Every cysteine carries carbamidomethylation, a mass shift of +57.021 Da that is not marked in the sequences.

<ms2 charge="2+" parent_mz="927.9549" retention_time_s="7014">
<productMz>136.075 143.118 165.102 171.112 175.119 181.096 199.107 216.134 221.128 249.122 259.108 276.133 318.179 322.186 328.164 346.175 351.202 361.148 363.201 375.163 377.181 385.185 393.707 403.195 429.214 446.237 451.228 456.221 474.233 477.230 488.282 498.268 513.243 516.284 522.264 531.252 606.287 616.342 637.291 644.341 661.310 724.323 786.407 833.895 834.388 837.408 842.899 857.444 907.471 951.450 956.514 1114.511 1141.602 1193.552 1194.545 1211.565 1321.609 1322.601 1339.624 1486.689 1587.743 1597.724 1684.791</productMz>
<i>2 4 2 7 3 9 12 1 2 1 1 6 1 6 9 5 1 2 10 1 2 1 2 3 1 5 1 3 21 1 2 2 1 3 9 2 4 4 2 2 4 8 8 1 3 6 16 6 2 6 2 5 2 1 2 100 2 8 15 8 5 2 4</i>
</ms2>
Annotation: [(175.119, "y1 +R"), (322.186, "y2 +F"), (451.228, "y3 +E"), (522.264, "y4 +A"), (637.291, "y5 +D"), (724.323, "y6 +S"), (837.408, "y7 +L"), (951.450, "y8 +N"), (1114.511, "y9 +Y"), (1211.565, "y10 +P"), (606.287, "y10^2"), (1339.624, "y11 +Q"), (1486.689, "y12 +F"), (1587.743, "y13 +T"), (1684.791, "y14 +P"), (842.899, "y14^2"), (171.112, "b2 +GI"), (516.284, "b5 +PTF"), (644.341, "b6 +Q"), (1193.552, "y10-18"), (1194.545, "y10-17"), (1321.609, "y11-18"), (1322.601, "y11-17"), (661.310, "y11-18^2"), (833.895, "y14-18^2"), (834.388, "y14-17^2"), (351.202, "b4-18"), (498.268, "b5-18"), (143.118, "a2"), (488.282, "a5"), (616.342, "a6"), (181.096, "internal-PT-18"), (199.107, "internal-PT"), (221.128, "internal-TF-28"), (249.122, "internal-TF"), (276.133, "internal-FQ"), (328.164, "internal-PTF-18"), (346.175, "internal-PTF"), (375.163, "internal-PYN"), (377.181, "internal-TFQ"), (474.233, "internal-PTFQ"), (136.075, "Y immonium")]
ID: GIPTFQPYNLSDAEFR, 99%
Formula: C85H123N21O26 | Calculated monoisotopic mass: 1853.8948 Da | Matched intensity: 85% | Bonds covered: 14 of 15 | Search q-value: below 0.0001 | Organism: Pseudomonas aeruginosa | Observed mass: 1853.895 Da | Order taken from the database: G1-I2

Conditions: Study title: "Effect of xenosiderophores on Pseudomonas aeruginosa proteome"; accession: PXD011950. The material is from Pseudomonas aeruginosa PAO1. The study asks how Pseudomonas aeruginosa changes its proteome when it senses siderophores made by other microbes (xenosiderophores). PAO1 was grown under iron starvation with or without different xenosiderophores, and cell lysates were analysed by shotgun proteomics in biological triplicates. Conditions of this sample: strain: PAO1; material: cell lysate; medium: iron-starvation medium. Digestion enzyme: trypsin. The experiment used Q Exactive as its mass spectrometer.